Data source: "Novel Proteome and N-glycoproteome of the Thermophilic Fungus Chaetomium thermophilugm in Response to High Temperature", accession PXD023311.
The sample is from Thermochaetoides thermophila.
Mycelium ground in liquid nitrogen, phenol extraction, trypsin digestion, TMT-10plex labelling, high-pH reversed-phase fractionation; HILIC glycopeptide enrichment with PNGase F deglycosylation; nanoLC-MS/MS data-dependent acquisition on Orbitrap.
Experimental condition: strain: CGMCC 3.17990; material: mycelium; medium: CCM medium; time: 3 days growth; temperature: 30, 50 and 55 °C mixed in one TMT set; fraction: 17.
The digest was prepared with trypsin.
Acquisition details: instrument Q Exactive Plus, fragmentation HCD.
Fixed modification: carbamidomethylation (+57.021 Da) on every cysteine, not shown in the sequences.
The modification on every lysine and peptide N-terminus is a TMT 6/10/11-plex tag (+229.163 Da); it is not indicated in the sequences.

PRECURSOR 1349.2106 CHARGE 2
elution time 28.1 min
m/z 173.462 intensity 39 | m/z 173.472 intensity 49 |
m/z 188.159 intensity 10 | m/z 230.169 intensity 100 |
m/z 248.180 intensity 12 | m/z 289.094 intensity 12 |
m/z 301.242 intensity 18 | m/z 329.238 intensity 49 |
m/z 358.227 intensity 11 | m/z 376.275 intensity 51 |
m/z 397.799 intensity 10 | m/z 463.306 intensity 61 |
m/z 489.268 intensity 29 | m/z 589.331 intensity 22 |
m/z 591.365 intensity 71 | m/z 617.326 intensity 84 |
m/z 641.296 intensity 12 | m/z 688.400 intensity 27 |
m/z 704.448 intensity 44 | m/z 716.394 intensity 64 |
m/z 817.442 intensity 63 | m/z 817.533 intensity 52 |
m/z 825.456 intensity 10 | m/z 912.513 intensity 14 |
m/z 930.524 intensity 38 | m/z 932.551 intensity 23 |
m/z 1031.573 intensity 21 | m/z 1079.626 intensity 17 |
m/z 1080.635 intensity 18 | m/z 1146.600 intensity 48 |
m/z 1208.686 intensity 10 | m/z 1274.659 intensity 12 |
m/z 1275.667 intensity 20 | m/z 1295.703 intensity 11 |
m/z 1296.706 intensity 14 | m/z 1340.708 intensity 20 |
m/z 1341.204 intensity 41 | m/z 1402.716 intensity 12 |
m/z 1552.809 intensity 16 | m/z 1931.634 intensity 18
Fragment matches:
230.17 → whole tag
289.09 → int(CQ)
301.24 → a1
329.24 → b1
376.28 → y1
463.31 → y2
489.27 → b2
589.33 → a3
591.37 → y3
617.33 → b3
688.40 → a4
704.45 → y4
716.39 → b4
817.44 → b5
817.53 → y5
912.51 → b6-H2O
930.52 → b6
932.55 → y6
1031.57 → b7
1079.63 → y7
1080.64 → y7 iso1
1146.60 → b8
1274.66 → b9
1295.70 → y9
1296.71 → y9 iso1
1402.72 → b10
Sequence: VCQVTLTDQQSEFDIIQSK
Reliability: 0.99
Modifications: only the fixed ones; Molecular formula: C111[13C]8H195N27[15N]2O39S; Precursor error: -1.1 ppm; Matched intensity: 78%; Cleavages seen: 17 of 18; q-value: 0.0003; Taxon: Chaetomium thermophilum; Neutral mass: 2696.407 Da; Residues the ladder does not order: S11-E12